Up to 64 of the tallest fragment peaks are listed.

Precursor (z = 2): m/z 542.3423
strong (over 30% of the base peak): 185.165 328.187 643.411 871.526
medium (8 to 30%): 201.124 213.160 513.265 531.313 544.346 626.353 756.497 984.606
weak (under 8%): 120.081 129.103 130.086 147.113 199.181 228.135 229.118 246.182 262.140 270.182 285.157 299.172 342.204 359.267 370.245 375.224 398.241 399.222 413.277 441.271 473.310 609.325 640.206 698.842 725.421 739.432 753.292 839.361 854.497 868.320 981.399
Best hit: VLDIVANIVK
P(correct): 99%
Mods: none | Precursor mass error: +0.1 ppm | Intensity explained: 84% | Bonds covered: 9 of 9 | Protein: Coiled-coil domain-containing protein 86 (LOC113503054, A0A7E5WJZ7) | Position in protein: 10-19 | Measured neutral mass: 1082.670 Da
Peak identities: y(1) +K 147.113, y(2) +V 246.182, y(3) +I 359.267, y(4) +N 473.310, y(5) +A 544.346, y(6) +V 643.411, y(7) +I 756.497, y(8) +D 871.526, y(9) +L 984.606, b(2) +VL 213.160, b(3) +D 328.187, b(4) +I 441.271, b(7) +VAN 725.421, y(1)-H2O 129.103, y(1)-NH3 130.086, y(8)-NH3 854.497, a(2) 185.165, a(4) 413.277, LD-CO internal 201.124, NI internal 228.135, LD internal 229.118, VAN internal 285.157, ANI internal 299.172, LDI internal 342.204, IVAN internal 398.241, DIVA internal 399.222

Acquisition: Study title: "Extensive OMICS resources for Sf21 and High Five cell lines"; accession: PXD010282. The study's record names Spodoptera frugiperda and Trichoplusia ni. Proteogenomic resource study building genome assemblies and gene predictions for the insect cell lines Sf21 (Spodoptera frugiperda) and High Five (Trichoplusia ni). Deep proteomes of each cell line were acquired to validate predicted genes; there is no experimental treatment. Conditions of this sample: strain: High Five; material: cells; extract: tryptic peptides, high pH reversed-phase prefractionated; method: MaxQuant Andromeda peak list, HCD FTMS. The digest was prepared with trypsin. Fragment peaks have been charge-reduced to 1+ wherever their charge could be determined.